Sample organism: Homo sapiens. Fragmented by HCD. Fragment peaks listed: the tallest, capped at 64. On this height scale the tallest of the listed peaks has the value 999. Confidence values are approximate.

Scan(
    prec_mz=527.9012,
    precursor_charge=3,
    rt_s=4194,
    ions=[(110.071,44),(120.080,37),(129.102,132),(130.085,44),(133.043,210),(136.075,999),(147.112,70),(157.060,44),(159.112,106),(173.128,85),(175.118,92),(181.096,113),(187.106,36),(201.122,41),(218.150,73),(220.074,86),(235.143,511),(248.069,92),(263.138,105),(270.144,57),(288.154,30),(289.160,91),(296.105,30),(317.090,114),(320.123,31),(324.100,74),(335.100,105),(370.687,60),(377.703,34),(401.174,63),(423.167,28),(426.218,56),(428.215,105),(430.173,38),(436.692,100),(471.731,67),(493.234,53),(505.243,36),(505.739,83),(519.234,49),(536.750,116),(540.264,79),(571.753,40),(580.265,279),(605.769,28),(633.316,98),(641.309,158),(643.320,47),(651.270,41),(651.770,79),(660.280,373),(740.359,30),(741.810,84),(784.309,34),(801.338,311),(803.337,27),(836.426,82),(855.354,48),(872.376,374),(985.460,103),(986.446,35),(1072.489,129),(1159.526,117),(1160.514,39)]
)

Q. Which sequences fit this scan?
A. VYC[Carbamidomethyl]SSLAC[Carbamidomethyl]TNHNR
Confidence in the match: 0.99

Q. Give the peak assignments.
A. 175.118: y1; 289.160: y2; 426.218: y3; 540.264: y4; 641.309: y5; 801.338: y6; 401.174: y6^2; 872.376: y7; 436.692: y7^2; 985.460: y8; 493.234: y8^2; 1072.489: y9; 536.750: y9^2; 1159.526: y10; 580.265: y10^2; 660.280: y11^2; 741.810: y12^2; 263.138: b2; 423.167: b3; 784.309: y6-NH3; 855.354: y7-NH3; 571.753: y10-NH3^2; 651.270: y11-H2O^2; 651.770: y11-NH3^2; 235.143: a2; 173.128: int SL-CO; 201.122: int SL; 220.074: int C[Carbamidomethyl]S-CO; 248.069: int C[Carbamidomethyl]S; 270.144: int SSL-H2O; 288.154: int SSL; 296.105: int YC[Carbamidomethyl]-CO; 317.090: int C[Carbamidomethyl]SS-H2O; 324.100: int YC[Carbamidomethyl]; 335.100: int C[Carbamidomethyl]SS; 110.071: immonium H; 133.043: immonium C(cam); 136.075: immonium Y

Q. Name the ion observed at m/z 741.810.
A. m/z 741.810 represents y12^2, namely the last 12 residues (YCSSLACTNHNR), charge 2+.